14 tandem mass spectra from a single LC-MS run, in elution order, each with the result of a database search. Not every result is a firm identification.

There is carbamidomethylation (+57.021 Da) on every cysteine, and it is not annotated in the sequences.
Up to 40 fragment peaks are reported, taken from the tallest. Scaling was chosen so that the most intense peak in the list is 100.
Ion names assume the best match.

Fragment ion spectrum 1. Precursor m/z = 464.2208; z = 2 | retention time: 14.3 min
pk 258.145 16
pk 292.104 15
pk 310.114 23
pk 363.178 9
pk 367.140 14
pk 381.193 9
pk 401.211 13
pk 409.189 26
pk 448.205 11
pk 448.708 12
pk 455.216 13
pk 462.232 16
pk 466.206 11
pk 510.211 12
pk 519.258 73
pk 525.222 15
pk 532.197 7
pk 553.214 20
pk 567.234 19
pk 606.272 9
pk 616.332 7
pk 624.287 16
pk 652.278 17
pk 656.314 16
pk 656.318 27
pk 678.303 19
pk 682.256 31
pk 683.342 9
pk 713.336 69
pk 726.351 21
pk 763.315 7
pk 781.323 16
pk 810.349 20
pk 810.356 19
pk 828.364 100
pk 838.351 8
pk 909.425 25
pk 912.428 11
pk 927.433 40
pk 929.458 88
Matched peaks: {"y2-H2O": 258.145, "internal DGH": 310.114, "b4": 409.189, "parent-H2O(2+)": 455.216, "y3": 462.232, "b5": 466.206, "internal HGWE": 510.211, "y4": 519.258, "a6": 624.287, "b6": 652.278, "y5": 656.314, "y6": 713.336, "b7-H2O": 763.315, "b7": 781.323, "y7-H2O": 810.356, "y7": 828.364, "parent": 927.433}
Best candidate: VDGHGWEK
Confidence: 0.99
Other contenders: none
Calculated monoisotopic mass: 926.4246 Da | Explained intensity: 54% | Measured neutral mass: 926.427 Da

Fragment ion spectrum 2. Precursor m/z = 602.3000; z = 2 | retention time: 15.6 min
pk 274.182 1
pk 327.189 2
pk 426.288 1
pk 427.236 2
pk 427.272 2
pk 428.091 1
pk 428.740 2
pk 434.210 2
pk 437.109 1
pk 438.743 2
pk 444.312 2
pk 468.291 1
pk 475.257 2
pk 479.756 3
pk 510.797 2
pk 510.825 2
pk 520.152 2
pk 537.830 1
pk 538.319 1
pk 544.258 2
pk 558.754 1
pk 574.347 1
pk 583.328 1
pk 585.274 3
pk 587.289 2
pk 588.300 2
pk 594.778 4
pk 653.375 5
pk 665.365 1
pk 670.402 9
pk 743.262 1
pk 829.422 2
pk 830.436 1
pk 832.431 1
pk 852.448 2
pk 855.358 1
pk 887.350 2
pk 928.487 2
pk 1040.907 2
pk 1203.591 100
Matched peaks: {"y5-NH3(2+)": 327.189, "y7-H2O(2+)": 427.236, "y3-NH3": 427.272, "y3": 444.312, "y5-NH3": 653.375, "y5": 670.402, "b7-NH3": 743.262, "b8-H2O": 855.358, "parent": 1203.591}
Best candidate: SMNSNPELRR
Confidence: 0.60
Other contenders: other, probability 0.40
Measured neutral mass: 1202.585 Da

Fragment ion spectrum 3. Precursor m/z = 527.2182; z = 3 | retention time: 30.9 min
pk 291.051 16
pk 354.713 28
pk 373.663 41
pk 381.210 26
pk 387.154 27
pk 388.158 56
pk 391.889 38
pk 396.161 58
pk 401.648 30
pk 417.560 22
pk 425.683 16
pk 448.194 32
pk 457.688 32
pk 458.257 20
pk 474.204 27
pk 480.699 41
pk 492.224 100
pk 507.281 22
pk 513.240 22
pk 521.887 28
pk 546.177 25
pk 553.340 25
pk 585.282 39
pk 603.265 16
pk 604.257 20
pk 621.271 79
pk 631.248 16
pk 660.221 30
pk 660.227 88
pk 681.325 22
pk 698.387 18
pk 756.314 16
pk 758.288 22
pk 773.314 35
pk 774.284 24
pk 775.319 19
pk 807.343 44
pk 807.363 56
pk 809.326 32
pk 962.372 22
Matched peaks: {"b6(2+)": 387.154, "y4-H2O": 474.204, "y4": 492.224, "b4": 546.177, "y5-H2O": 603.265, "y5": 621.271, "b5": 660.221, "b6": 773.314, "y6": 807.343}
Best candidate: CM(+15.99)THNLWEEMGR
Confidence: 0.90
Other contenders: none
Calculated monoisotopic mass: 1578.6378 Da | Explained intensity: 29% | Measured neutral mass: 1578.633 Da

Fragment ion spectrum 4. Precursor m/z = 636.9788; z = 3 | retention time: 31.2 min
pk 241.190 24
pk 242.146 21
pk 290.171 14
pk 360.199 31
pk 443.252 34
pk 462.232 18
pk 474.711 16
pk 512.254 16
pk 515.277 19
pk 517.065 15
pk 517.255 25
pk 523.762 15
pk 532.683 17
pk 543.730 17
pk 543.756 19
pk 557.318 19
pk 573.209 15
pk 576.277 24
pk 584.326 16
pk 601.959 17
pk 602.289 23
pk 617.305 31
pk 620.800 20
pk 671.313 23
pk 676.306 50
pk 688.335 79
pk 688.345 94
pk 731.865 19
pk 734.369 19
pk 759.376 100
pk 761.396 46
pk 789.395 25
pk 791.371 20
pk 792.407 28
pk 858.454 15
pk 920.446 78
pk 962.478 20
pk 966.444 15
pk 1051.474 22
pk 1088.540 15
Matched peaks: {"y3": 360.199, "b11-H2O(2+)": 602.289, "y5": 617.305, "y6-NH3": 671.313, "y6": 688.335, "y7": 759.376, "y8": 858.454, "b8": 920.446, "b9": 1051.474}
Best candidate: ARLASYEEMVAAQENAR
Confidence: 0.90
Other contenders: none
Calculated monoisotopic mass: 1907.9160 Da | Explained intensity: 35% | Measured neutral mass: 1907.915 Da

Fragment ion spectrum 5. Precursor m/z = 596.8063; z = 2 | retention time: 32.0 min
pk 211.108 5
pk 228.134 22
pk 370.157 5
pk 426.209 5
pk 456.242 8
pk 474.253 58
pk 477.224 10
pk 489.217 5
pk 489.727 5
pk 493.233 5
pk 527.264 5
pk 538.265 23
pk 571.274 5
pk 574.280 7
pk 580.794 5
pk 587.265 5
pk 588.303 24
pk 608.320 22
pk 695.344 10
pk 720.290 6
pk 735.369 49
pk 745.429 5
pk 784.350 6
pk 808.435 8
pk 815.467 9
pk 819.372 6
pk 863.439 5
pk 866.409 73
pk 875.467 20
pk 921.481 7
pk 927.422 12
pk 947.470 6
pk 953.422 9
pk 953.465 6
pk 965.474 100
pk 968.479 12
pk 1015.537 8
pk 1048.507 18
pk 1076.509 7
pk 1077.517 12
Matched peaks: {"b2-NH3": 211.108, "b2": 228.134, "y4-H2O": 456.242, "y4": 474.253, "y9-H2O(2+)": 538.265, "y5-NH3": 571.274, "y5": 588.303, "y6": 735.369, "y7": 866.409, "y8-H2O": 947.470, "y8": 965.474, "y9-NH3": 1076.509}
Best candidate: VQVMFNPTEK
Confidence: 0.99
Other contenders: none
Calculated monoisotopic mass: 1191.5958 Da | Explained intensity: 62% | Measured neutral mass: 1191.598 Da

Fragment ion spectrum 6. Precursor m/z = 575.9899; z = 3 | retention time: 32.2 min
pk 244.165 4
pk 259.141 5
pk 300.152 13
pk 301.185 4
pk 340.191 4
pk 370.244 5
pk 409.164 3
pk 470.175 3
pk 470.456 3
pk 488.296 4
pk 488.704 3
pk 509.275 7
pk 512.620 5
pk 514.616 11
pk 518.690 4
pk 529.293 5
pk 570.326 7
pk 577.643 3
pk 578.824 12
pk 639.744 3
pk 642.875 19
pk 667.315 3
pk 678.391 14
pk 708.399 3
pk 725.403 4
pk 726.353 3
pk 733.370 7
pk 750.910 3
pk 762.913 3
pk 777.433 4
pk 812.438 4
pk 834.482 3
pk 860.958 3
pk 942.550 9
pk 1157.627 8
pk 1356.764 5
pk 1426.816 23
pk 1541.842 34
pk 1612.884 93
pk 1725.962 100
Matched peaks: {"internal AAKV": 370.244, "y14(3+)": 514.616, "y9(2+)": 529.293, "b6": 570.326, "y10(2+)": 578.824, "y11(2+)": 642.875, "y12(2+)": 678.391, "y14-NH3(2+)": 762.913, "y8": 942.550, "y13": 1426.816, "y14": 1541.842, "y15": 1612.884, "parent": 1725.962}
Best candidate: IADAAKVDEAANLLRR
Confidence: 0.99
Other contenders: none
Calculated monoisotopic mass: 1724.9533 Da | Explained intensity: 74% | Measured neutral mass: 1724.948 Da

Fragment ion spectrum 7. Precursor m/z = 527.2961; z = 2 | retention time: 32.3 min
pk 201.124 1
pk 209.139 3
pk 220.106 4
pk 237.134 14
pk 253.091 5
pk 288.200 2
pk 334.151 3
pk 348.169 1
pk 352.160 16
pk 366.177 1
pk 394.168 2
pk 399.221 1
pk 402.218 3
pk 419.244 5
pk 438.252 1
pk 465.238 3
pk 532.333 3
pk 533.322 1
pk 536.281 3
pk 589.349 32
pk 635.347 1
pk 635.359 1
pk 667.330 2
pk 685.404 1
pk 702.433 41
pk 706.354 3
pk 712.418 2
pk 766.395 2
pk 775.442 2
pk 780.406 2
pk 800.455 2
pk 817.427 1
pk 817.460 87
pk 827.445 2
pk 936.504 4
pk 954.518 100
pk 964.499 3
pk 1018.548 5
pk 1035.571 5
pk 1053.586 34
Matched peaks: {"a2": 209.139, "b2": 237.134, "internal HD": 253.091, "y2": 288.200, "b3-H2O": 334.151, "b3": 352.160, "internal HDI": 366.177, "internal DIGL": 399.221, "y3-NH3": 402.218, "y3": 419.244, "b4": 465.238, "y4": 532.333, "y5": 589.349, "b6": 635.347, "y6-NH3": 685.404, "y6": 702.433, "b7": 766.395, "y7": 817.460, "y8-H2O": 936.504, "y8": 954.518, "parent": 1053.586}
Best candidate: VHDIGLMLR
Confidence: 0.98
Other contenders: none
Calculated monoisotopic mass: 1052.5801 Da | Explained intensity: 89% | Measured neutral mass: 1052.578 Da

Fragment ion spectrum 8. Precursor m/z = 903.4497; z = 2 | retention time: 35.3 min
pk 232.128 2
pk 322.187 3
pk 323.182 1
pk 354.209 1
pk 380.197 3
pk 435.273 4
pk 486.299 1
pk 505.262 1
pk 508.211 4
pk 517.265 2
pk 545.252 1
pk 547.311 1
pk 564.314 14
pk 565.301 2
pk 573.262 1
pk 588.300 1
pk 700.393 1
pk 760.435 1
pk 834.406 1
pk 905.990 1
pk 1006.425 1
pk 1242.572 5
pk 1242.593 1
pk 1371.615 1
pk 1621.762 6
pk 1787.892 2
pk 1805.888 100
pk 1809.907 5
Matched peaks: {"b3": 322.187, "b4": 435.273, "b5": 564.314, "y5": 573.262, "b7": 760.435, "y11": 1242.572, "y12": 1371.615, "y14": 1621.762, "parent": 1805.888}
Best candidate: ALHLEPVEIACGPEDR
Confidence: 0.90
Other contenders: none
Calculated monoisotopic mass: 1804.8778 Da | Explained intensity: 80% | Measured neutral mass: 1804.885 Da

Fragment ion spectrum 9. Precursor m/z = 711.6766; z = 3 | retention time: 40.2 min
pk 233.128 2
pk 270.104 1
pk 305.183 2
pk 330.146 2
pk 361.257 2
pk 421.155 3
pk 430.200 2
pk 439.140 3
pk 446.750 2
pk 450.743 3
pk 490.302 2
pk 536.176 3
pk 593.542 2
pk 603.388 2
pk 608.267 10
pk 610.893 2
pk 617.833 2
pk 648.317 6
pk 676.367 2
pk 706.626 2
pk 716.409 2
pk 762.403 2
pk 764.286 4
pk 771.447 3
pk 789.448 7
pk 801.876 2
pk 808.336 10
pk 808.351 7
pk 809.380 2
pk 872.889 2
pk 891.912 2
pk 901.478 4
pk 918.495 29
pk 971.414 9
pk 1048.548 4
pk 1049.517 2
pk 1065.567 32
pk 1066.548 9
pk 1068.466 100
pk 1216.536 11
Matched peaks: {"y3": 305.183, "a3": 361.257, "internal PYC": 421.155, "b8-H2O(2+)": 450.743, "b4": 490.302, "b5": 603.388, "y10(2+)": 608.267, "y6": 648.317, "b7-H2O": 771.447, "b7": 789.448, "y7": 808.351, "y15(2+)": 872.889, "b8-NH3": 901.478, "b8": 918.495, "y8": 971.414, "b9-NH3": 1048.548, "b9": 1065.567, "y9": 1068.466}
Best candidate: KLFTLDAEFPYCDVETGK
Confidence: 0.99
Other contenders: none
Calculated monoisotopic mass: 2132.0136 Da | Explained intensity: 77% | Measured neutral mass: 2132.008 Da

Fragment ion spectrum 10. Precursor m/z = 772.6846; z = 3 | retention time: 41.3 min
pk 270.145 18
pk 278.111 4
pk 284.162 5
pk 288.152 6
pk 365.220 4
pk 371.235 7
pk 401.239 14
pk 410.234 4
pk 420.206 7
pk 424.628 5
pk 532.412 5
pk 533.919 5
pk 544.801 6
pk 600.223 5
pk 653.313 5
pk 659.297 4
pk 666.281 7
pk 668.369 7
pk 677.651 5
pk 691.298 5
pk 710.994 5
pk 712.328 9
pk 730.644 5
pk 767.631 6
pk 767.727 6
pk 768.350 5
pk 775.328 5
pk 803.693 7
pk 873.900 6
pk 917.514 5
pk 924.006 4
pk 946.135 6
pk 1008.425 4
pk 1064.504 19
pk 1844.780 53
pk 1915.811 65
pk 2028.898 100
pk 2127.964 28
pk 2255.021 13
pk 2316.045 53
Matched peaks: {"b3-H2O": 270.145, "internal NY": 278.111, "b3": 288.152, "b4": 401.239, "y4": 420.206, "y12-CH4SO(2+)": 659.297, "y6": 666.281, "y12(2+)": 691.298, "y13-H2O(2+)": 775.328, "y15": 1844.780, "y16": 1915.811, "y17": 2028.898, "y18": 2127.964, "parent": 2316.045}
Best candidate: TSVLANYWM(+15.99)HNGFLDMSGEK
Confidence: 0.85
Other contenders: other, probability 0.15
Calculated monoisotopic mass: 2315.0351 Da | Explained intensity: 69% | Measured neutral mass: 2315.032 Da

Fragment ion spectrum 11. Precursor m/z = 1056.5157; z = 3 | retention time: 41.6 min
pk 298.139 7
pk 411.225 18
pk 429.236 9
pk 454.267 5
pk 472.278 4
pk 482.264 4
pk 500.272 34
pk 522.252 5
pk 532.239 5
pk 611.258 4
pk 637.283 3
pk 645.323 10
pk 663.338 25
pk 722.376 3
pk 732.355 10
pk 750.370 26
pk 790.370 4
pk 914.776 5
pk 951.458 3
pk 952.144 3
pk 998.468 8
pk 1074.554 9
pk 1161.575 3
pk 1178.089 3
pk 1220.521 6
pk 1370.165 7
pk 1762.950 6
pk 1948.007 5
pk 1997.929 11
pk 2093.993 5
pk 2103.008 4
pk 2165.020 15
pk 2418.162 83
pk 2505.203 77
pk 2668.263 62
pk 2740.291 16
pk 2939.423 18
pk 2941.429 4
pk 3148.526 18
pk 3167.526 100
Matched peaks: {"b3-H2O": 298.139, "b4-H2O": 411.225, "b4": 429.236, "a5": 472.278, "b5-H2O": 482.264, "b5": 500.272, "b6-H2O": 645.323, "b6": 663.338, "a7": 722.376, "b7-H2O": 732.355, "b7": 750.370, "y6": 790.370, "b11": 1074.554, "y10": 1220.521, "y26(2+)": 1370.165, "b20": 1948.007, "y19": 2093.993, "y20": 2165.020, "y23": 2418.162, "y24": 2505.203, "y25": 2668.263, "y28": 2939.423, "parent": 3167.526}
Best candidate: DLSLAYSPGVAVPVHAIAADPDM(+15.99)AYEYTSK
Confidence: 0.90
Other contenders: none
Calculated monoisotopic mass: 3166.5169 Da | Explained intensity: 84% | Measured neutral mass: 3166.525 Da

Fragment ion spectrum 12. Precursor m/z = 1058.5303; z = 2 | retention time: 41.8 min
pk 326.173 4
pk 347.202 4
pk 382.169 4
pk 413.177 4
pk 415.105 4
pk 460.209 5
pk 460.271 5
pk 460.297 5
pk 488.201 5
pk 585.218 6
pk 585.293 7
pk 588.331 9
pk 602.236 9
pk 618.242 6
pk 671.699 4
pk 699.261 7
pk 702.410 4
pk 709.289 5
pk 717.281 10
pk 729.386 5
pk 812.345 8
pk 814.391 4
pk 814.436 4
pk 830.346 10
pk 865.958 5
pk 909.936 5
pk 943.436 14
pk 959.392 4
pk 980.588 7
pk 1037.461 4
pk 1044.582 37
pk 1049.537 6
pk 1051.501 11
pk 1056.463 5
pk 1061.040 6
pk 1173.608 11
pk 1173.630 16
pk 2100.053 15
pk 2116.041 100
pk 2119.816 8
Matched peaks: {"y4": 460.271, "b5": 488.201, "b6-NH3": 585.218, "y5": 588.331, "b6": 602.236, "b7-H2O": 699.261, "b7": 717.281, "b8-H2O": 812.345, "b8": 830.346, "b9": 943.436, "y9": 1044.582, "parent-H2O(2+)": 1049.537, "y10": 1173.608, "parent": 2116.041}
Best candidate: GESDVNDLIEPM(+15.99)VLQLEAK
Confidence: 0.90
Other contenders: none
Calculated monoisotopic mass: 2115.0406 Da | Explained intensity: 61% | Measured neutral mass: 2115.046 Da

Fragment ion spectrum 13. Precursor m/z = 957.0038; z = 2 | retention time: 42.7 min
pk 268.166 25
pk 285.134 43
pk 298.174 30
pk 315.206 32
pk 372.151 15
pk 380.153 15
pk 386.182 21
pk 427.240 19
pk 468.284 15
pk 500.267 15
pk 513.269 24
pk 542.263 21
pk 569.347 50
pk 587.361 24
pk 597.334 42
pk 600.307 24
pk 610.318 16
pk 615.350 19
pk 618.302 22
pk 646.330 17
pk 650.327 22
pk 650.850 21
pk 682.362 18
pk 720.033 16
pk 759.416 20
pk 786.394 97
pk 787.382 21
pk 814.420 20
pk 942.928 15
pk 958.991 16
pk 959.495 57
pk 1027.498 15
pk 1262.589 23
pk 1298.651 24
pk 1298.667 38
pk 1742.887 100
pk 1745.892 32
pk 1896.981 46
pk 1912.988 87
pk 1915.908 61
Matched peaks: {"b3": 268.166, "internal PIS": 298.174, "b5": 468.284, "y11-H2O(2+)": 513.269, "b6-H2O": 597.334, "b6": 615.350, "y6": 618.302, "y8": 786.394, "y17-H2O(2+)": 814.420, "y14": 1298.651, "y18": 1742.887, "parent": 1912.988}
Best candidate: GLPISFPGTTGVPAPMTGGR
Confidence: 0.90
Other contenders: none
Calculated monoisotopic mass: 1911.9877 Da | Explained intensity: 41% | Measured neutral mass: 1911.993 Da

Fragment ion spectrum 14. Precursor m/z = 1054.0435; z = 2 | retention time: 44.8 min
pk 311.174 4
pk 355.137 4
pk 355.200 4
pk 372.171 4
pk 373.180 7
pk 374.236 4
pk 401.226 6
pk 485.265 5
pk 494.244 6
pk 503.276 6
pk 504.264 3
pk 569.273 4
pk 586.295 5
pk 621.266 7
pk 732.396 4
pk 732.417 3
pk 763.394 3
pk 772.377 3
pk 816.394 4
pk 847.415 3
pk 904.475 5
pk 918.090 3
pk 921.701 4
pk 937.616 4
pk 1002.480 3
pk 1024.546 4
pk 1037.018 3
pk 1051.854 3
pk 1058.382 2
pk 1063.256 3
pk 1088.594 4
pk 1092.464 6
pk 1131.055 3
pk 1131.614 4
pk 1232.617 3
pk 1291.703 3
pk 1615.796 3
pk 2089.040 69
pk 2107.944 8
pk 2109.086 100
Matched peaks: {"b3-NH3": 355.137, "b3": 372.171, "y3": 374.236, "y4-H2O": 485.265, "y4": 503.276, "b5-NH3": 569.273, "b5": 586.295, "b7": 816.394, "b9-H2O": 1002.480, "y11": 1291.703}
Best candidate: QGWLTTEGFLDKIDENLK
Confidence: 0.90
Other contenders: none
Calculated monoisotopic mass: 2106.0633 Da | Explained intensity: 13% | Measured neutral mass: 2106.072 Da

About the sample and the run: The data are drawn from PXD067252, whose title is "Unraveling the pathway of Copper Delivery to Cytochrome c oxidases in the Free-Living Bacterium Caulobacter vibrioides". Derived from Caulobacter vibrioides NA1000. Sample conditions: strain: NA1000; material: whole cells. enzyme=trypsin. Mass spectrometer: timsTOF Pro.